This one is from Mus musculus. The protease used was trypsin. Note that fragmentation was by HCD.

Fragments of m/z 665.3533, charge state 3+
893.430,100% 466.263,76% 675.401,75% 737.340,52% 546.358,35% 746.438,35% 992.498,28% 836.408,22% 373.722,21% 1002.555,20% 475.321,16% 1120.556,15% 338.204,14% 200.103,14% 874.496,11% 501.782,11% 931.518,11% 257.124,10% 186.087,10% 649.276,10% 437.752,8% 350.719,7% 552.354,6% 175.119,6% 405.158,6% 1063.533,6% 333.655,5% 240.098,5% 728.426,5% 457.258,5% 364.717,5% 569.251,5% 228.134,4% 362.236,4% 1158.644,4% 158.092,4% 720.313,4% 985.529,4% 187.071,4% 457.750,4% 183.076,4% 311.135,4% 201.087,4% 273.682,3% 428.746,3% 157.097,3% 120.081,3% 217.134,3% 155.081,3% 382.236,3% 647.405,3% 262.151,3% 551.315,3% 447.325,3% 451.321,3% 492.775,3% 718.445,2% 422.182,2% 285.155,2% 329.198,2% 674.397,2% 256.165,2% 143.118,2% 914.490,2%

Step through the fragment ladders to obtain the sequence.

The 3+ precursor at m/z 665.3533 corresponds to a neutral mass of 1993.038 Da.

y ions, from the C-terminus, starting at water plus a proton (19.018):
y1 175.119: +156.101 = R
y2 262.151: +87.032 = S
y3 422.182: +160.031 = C(+57.02)
y4 569.251: +147.069 = F
y6 737.340: +168.089 = possibly A + P
y7 836.408: +99.068 = V
y8 893.430: +57.022 = G
y9 992.498: +99.068 = V
y10 1063.533: +71.035 = A
y11 1120.556: +57.023 = G
From the last y ion to the whole peptide (MH+): 873.49 = a gap (residues unknown)

b series from the N-terminal end, starting value H+ (1.007):
b1 362.236: +361.229 = G with the terminal +304.21
b2 475.321: +113.085 = L/I
b3 546.358: +71.037 = A
b4 675.401: +129.043 = E
b5 746.438: +71.037 = A
b6 874.496: +128.058 = Q
b7 931.518: +57.022 = G
b8 1002.555: +71.037 = A
b? 1158.644: +156.089 = possibly R, or G + V

These singly charged ions give only part of the sequence: (tmtpro)-GLAEAQGAVGV(168.089 Da)FC(cam)SR. Any L could be I.

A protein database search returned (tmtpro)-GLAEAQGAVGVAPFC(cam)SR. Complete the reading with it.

AP weighs 168.090, for the gap of 168.089.
Calculated mass 1993.038 Da; observed 1993.038 Da.

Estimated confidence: confident, 99%
Marked peaks:
- 893.430: y8
- 675.401: b4
- 737.340: y6
- 546.358: b3
- 746.438: b5
- 992.498: y9
- 836.408: y7
- 1002.555: b8
- 475.321: b2
- 1120.556: y11
- 200.103: internal AQ
- 874.496: b6
- 931.518: b7
- 257.124: internal AQG
- 186.087: internal QG
- 649.276: y5-NH3
- 175.119: y1
- 405.158: y3-NH3
- 1063.533: y10
- 333.655: y5 2+
- 728.426: b5-H2O
- 569.251: y4
- 228.134: internal GAV
- 362.236: b1
- 1158.644: b10
- 158.092: y1-NH3
- 720.313: y6-NH3
- 985.529: b8-NH3
- 183.076: internal AE-H2O
- 201.087: internal AE
- 157.097: internal VG
- 120.081: imm F
- 647.405: a4
- 262.151: y2
- 447.325: a2
- 718.445: a5
- 422.182: y3
- 285.155: internal GAVG
- 256.165: internal VGV
- 914.490: b7-NH3